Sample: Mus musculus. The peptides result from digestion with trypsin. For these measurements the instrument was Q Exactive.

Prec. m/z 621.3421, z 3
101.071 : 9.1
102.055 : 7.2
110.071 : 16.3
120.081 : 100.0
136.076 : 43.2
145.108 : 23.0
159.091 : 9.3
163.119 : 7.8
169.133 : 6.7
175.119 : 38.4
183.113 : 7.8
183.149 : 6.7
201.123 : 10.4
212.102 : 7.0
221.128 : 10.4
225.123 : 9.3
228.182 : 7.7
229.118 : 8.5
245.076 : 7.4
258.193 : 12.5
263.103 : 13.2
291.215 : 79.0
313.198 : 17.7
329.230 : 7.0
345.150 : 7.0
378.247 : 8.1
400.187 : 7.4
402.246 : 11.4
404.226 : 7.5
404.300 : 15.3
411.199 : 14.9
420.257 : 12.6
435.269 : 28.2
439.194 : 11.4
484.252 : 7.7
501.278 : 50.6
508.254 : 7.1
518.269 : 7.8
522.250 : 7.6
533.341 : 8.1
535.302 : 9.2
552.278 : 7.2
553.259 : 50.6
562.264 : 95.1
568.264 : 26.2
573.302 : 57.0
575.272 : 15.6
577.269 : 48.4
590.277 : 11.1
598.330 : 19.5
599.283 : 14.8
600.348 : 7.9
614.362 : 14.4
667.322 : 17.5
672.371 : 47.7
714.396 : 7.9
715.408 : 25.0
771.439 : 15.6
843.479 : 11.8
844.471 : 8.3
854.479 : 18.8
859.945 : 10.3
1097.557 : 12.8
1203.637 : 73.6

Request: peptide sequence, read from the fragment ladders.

The neutral mass is 1861.004 Da for the 3+ precursor at m/z 621.3421.

y ions in order from the C-terminus, measured from water plus a proton (19.018):
y1 175.119: +156.101 = R
y3 404.226: +229.107 = a gap consistent with Q + T
y4 501.278: +97.052 = P
y5 614.362: +113.084 = L/I
y6 715.408: +101.046 = T
y7 843.479: +128.071 = Q
Difference between MH+ and the last y ion: 1018.53 = a gap, not read here

Series: b; read from: N-terminus; start: a proton (1.007):
b1 258.193: +257.186 = L/I with the terminal +144.10
b2 329.230: +71.037 = A
b4 573.302: +244.072 = a gap consistent with D + E, or M(+15.99) + P
b5 672.371: +99.069 = V
b6 771.439: +99.068 = V

Given the precursor mass, the b ion at 771.439 and the y ion at 843.479 break bonds that are 248.10 apart: a gap consistent with F + T, or M(+15.99) + T

What the steps support is [+144.1021]-LA[244.072 Da]VV[248.10 Da]QTLP[229.107 Da]R; they leave the rest open. Leu and Ile weigh the same, so both are written L.

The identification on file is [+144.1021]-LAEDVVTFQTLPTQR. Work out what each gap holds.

244.072: ED, 244.070 by calculation
248.10: TF, 248.116 by calculation
229.107: TQ, 229.106 by calculation
The peptide's calculated mass is 1861.007 Da.

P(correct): 0.99
Marked peaks:
ion	m/z
imm. F	120.081
b4	573.302
y4	501.278
b5	672.371
y1	175.119
y6	715.408
intact tag	145.108
b7-H2O	854.479
b6	771.439
y5	614.362
b1	258.193
y7	843.479
imm. Q	101.071
y4-NH3	484.252
y3	404.226
imm. E	102.055
b2	329.230